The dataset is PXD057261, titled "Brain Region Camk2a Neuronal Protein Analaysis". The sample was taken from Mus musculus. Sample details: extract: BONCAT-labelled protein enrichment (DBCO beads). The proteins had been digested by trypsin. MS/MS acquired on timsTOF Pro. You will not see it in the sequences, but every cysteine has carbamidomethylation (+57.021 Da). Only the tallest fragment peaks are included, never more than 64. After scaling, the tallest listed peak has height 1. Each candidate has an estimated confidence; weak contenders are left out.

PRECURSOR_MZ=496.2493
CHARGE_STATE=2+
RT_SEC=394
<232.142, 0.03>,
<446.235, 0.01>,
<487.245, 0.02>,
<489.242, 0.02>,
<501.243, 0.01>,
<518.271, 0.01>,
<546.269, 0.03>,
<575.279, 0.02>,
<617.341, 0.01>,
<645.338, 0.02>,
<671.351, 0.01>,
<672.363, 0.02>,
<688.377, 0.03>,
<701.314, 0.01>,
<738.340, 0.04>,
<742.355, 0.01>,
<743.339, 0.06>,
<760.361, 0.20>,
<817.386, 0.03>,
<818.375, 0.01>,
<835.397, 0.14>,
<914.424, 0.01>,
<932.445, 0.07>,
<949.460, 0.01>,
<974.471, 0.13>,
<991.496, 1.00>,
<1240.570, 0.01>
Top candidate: RPYEVDGR, 0.99
Cleavages seen: 7 of 7 | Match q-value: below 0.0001 | Protein: Scaffold attachment factor B1 (Safb, D3YXK2)
Assigned peaks:
- y2, 232.142
- y4, 446.235
- prec-18(2+), 487.245
- a4, 518.271
- b4, 546.269
- y5, 575.279
- a5, 617.341
- b5, 645.338
- y6, 738.340
- b6-18, 742.355
- b6-17, 743.339
- b6, 760.361
- b7, 817.386
- y7-17, 818.375
- y7, 835.397
- prec, 991.496